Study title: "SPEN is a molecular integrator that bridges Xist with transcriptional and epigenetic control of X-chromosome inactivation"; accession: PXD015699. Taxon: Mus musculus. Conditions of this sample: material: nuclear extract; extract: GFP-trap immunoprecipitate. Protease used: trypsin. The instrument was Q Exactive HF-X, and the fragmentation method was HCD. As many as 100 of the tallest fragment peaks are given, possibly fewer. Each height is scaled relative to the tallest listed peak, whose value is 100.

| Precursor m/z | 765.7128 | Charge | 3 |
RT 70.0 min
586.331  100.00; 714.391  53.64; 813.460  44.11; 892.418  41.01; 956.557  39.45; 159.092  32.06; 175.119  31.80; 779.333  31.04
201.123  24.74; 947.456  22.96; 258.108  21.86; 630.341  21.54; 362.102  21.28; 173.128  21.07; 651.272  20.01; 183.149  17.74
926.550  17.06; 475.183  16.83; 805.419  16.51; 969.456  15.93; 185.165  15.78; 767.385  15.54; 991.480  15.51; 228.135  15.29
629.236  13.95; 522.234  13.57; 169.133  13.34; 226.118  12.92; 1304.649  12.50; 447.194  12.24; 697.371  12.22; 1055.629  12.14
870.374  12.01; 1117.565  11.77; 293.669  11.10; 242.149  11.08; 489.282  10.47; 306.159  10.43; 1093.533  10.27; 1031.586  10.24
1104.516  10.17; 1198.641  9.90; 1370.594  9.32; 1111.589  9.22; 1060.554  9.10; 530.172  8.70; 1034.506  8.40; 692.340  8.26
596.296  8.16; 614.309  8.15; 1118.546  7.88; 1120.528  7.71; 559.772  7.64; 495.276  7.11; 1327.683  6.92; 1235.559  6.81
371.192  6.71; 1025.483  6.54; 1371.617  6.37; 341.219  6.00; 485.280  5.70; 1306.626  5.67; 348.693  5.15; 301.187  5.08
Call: SLPHQEILAADEVLQESEMR 99%
PTMs: none; Precursor error: -2.0 ppm; Matched intensity: 29%; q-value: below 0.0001; Residues the ladder does not order: S1-L2, P3-E6, L8-A9, S17-E18
Identified fragments: 892.418 = y7+; 175.119 = y1+; 779.333 = y6+; 201.123 = b2+; 258.108 = internal AAD; 173.128 = a2+; 651.272 = y5+; 805.419 = b7+; 991.480 = y8+; 522.234 = y4+; 1304.649 = b12+; 306.159 = y2+; 692.340 = b6+; 1120.528 = y9+; 495.276 = b9++; 1235.559 = y10+; 371.192 = internal QEI; 341.219 = internal VLQ